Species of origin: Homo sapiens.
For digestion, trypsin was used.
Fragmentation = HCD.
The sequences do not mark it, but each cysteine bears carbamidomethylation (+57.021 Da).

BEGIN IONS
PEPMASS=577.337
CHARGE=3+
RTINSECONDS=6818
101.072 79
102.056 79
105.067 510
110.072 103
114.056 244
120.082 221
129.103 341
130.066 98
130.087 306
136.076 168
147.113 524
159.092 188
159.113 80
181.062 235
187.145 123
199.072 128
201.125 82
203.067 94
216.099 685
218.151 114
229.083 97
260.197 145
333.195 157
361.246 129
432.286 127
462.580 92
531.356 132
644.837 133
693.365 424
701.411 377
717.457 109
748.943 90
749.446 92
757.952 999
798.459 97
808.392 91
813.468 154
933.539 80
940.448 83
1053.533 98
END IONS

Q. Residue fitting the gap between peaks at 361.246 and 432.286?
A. The step is 71.040; alanine (A) has residue mass 71.037 and matches it.

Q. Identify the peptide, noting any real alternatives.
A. SQLARIQTDSVVATLK
ID confidence: near certain

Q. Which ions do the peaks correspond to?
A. 101.072 Q immonium, 129.103 y1-H2O, 130.087 y1-NH3, 147.113 y1, 199.072 b2-NH3, 203.067 internal DS, 216.099 b2, 260.197 y2, 361.246 y3, 432.286 y4, 531.356 y5, 701.411 y13²⁺, 717.457 y7, 748.943 y14-H2O²⁺, 749.446 y14-NH3²⁺, 757.952 y14²⁺, 813.468 y15-NH3²⁺, 933.539 y9

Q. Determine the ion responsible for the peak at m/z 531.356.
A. What appears at m/z 531.356 is y5, namely the last 5 residues (VATLK), charge 1+.

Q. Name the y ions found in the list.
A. y1, y2, y3, y4, y5, y7, y9, y13 and y14.